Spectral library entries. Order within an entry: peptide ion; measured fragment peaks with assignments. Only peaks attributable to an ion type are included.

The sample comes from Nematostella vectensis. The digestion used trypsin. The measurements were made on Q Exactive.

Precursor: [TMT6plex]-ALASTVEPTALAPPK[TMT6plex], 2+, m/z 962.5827
moz 141.102; abundance 2; ann int AP-CO
moz 169.096; abundance 1; ann int AP
moz 171.112; abundance 1; ann int PT-CO
moz 181.096; abundance 5; ann int PT-H2O
moz 199.107; abundance 3; ann int PT
moz 229.117; abundance 1; ann int VE
moz 230.169; abundance 45; ann cleaved tag
moz 252.133; abundance 3; ann int PTA-H2O
moz 270.144; abundance 6; ann int PTA
moz 273.211; abundance 8; ann a1
moz 301.206; abundance 23; ann b1
moz 376.274; abundance 63; ann y1
moz 383.227; abundance 3; ann int PTAL
moz 386.294; abundance 5; ann a2
moz 414.290; abundance 18; ann b2
moz 454.265; abundance 1; ann int PTALA
moz 457.333; abundance 2; ann a3
moz 473.326; abundance 22; ann y2
moz 485.326; abundance 19; ann b3
moz 552.367; abundance 5; ann y3-H2O
moz 554.346; abundance 2; ann b4-H2O
moz 570.378; abundance 100; ann y3
moz 572.357; abundance 13; ann b4
moz 641.416; abundance 18; ann y4
moz 645.410; abundance 4; ann a5
moz 655.394; abundance 8; ann b5-H2O
moz 673.405; abundance 20; ann b5
moz 744.478; abundance 3; ann a6
moz 772.473; abundance 21; ann b6
moz 825.531; abundance 1; ann y6
moz 873.521; abundance 4; ann a7
moz 883.504; abundance 1; ann b7-H2O
moz 901.516; abundance 46; ann b7
moz 1023.635; abundance 7; ann y8
moz 1081.608; abundance 1; ann b9-H2O
moz 1099.612; abundance 3; ann b9
moz 1142.659; abundance 1; ann a10
moz 1152.644; abundance 3; ann b10-H2O
moz 1170.651; abundance 6; ann b10
moz 1255.744; abundance 1; ann a11
moz 1283.736; abundance 6; ann b11
moz 1354.771; abundance 7; ann b12
How sure: almost certain

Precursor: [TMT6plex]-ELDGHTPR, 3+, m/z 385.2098
moz 102.055; abundance 2; ann E immonium
moz 110.071; abundance 100; ann H immonium
moz 112.087; abundance 3; ann R-NH3 immonium
moz 157.108; abundance 1; ann y1-H2O
moz 158.092; abundance 3; ann y1-NH3
moz 167.092; abundance 10; ann int GH-CO
moz 175.118; abundance 32; ann y1
moz 195.087; abundance 16; ann int GH
moz 230.169; abundance 10; ann cleaved tag
moz 239.113; abundance 2; ann int HT
moz 254.160; abundance 2; ann y2-H2O
moz 272.170; abundance 31; ann y2
moz 278.123; abundance 1; ann int GHT-H2O
moz 296.134; abundance 2; ann int GHT
moz 331.216; abundance 8; ann a1
moz 332.660; abundance 1; ann y6-H2O++
moz 355.207; abundance 4; ann y3-H2O
moz 359.211; abundance 28; ann b1
moz 432.723; abundance 1; ann b6-H2O++
moz 444.300; abundance 4; ann a2
moz 472.295; abundance 14; ann b2
moz 492.266; abundance 23; ann y4-H2O
moz 510.276; abundance 4; ann y4
moz 549.287; abundance 23; ann y5-H2O
moz 567.297; abundance 13; ann y5
moz 587.322; abundance 42; ann b3
moz 616.349; abundance 1; ann a4
moz 644.343; abundance 35; ann b4
moz 664.312; abundance 1; ann y6-H2O
moz 682.323; abundance 3; ann y6
moz 753.407; abundance 11; ann a5
moz 777.397; abundance 2; ann y7-H2O
moz 781.401; abundance 3; ann b5
moz 795.408; abundance 2; ann y7
moz 882.449; abundance 2; ann b6
How sure: almost certain

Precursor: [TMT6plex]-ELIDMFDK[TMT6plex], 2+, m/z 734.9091
moz 102.055; abundance 3; ann E immonium
moz 104.053; abundance 3; ann M immonium
moz 120.080; abundance 15; ann F immonium
moz 201.122; abundance 2; ann int ID-CO
moz 219.079; abundance 1; ann int DM-CO
moz 229.117; abundance 3; ann int ID
moz 230.169; abundance 100; ann cleaved tag
moz 247.074; abundance 2; ann int DM
moz 331.216; abundance 23; ann a1
moz 342.201; abundance 3; ann int LID
moz 359.211; abundance 67; ann b1
moz 376.274; abundance 93; ann y1
moz 444.300; abundance 13; ann a2
moz 472.295; abundance 45; ann b2
moz 474.275; abundance 2; ann y2-NH3
moz 491.300; abundance 17; ann y2
moz 557.384; abundance 7; ann a3
moz 585.379; abundance 23; ann b3
moz 638.369; abundance 16; ann y3
moz 700.405; abundance 74; ann b4
moz 725.900; abundance 8; ann precursor-H2O++
moz 769.408; abundance 42; ann y4
moz 803.448; abundance 1; ann a5
moz 831.445; abundance 21; ann b5
moz 884.435; abundance 31; ann y5
moz 950.517; abundance 3; ann a6
moz 978.513; abundance 11; ann b6
moz 997.519; abundance 18; ann y6
moz 1093.538; abundance 28; ann b7
moz 1110.602; abundance 21; ann y7
How sure: almost certain

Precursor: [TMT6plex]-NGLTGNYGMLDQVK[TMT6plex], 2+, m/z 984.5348
moz 101.071; abundance 3; ann Q immonium
moz 104.053; abundance 4; ann M immonium
moz 136.075; abundance 6; ann Y immonium
moz 230.169; abundance 100; ann cleaved tag
moz 316.217; abundance 9; ann a1
moz 344.212; abundance 30; ann b1
moz 359.247; abundance 2; ann y1-NH3
moz 373.238; abundance 5; ann a2
moz 376.274; abundance 78; ann y1
moz 401.233; abundance 31; ann b2
moz 475.343; abundance 26; ann y2
moz 486.322; abundance 24; ann a3
moz 514.317; abundance 40; ann b3
moz 585.392; abundance 5; ann y3-H2O
moz 586.373; abundance 17; ann y3-NH3
moz 597.354; abundance 2; ann b4-H2O
moz 603.401; abundance 71; ann y3
moz 615.364; abundance 23; ann b4
moz 672.384; abundance 11; ann b5
moz 718.427; abundance 22; ann y4
moz 758.433; abundance 6; ann a6
moz 769.400; abundance 3; ann b6-NH3
moz 786.427; abundance 31; ann b6
moz 831.511; abundance 14; ann y5
moz 921.496; abundance 10; ann a7
moz 949.490; abundance 19; ann b7
moz 975.527; abundance 18; ann precursor-H2O++
moz 989.484; abundance 2; ann b8-NH3
moz 1006.513; abundance 19; ann b8
moz 1019.572; abundance 25; ann y7
moz 1109.557; abundance 6; ann a9
moz 1120.528; abundance 4; ann b9-NH3
moz 1137.552; abundance 23; ann b9
moz 1182.635; abundance 14; ann y8
moz 1222.636; abundance 2; ann a10
moz 1250.637; abundance 12; ann b10
moz 1296.678; abundance 6; ann y9
moz 1348.636; abundance 7; ann b11-NH3
moz 1353.697; abundance 19; ann y10
moz 1365.662; abundance 48; ann b11
moz 1454.745; abundance 18; ann y11
moz 1465.734; abundance 4; ann a12
moz 1493.721; abundance 17; ann b12
moz 1564.783; abundance 2; ann a13
moz 1567.819; abundance 3; ann y12
moz 1592.787; abundance 11; ann b13
moz 1624.852; abundance 9; ann y13
How sure: almost certain